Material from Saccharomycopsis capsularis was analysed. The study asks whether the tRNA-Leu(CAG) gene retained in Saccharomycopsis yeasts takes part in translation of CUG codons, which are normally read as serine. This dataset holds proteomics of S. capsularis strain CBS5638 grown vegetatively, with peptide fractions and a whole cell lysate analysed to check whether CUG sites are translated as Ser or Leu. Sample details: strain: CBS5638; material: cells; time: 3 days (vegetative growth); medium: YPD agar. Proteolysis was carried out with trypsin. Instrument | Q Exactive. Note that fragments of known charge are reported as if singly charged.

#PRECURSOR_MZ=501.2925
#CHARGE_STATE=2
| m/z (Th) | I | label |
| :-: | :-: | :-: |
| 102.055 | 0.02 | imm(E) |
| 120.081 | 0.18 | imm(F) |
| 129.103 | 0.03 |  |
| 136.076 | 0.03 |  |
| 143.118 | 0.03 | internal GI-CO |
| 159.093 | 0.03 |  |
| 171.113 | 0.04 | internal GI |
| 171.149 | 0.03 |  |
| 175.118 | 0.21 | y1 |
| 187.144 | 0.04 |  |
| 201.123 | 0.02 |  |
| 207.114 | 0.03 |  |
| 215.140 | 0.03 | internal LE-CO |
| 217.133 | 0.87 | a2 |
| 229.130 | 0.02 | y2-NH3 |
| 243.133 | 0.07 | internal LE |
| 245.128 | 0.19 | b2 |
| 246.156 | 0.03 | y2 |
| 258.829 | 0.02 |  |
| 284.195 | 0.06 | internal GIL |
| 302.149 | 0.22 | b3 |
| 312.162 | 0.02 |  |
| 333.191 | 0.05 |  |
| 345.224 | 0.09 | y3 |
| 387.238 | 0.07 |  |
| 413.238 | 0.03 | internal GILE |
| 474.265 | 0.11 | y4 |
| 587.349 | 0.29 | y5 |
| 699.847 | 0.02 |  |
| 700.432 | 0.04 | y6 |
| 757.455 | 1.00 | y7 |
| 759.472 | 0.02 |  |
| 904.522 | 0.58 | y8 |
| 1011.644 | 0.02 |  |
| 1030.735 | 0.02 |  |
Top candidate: PFGILEVAR
Posterior probability: 0.50
Could also be: PFGLLEVAR [0.50]
I/L variants: identical fragment masses.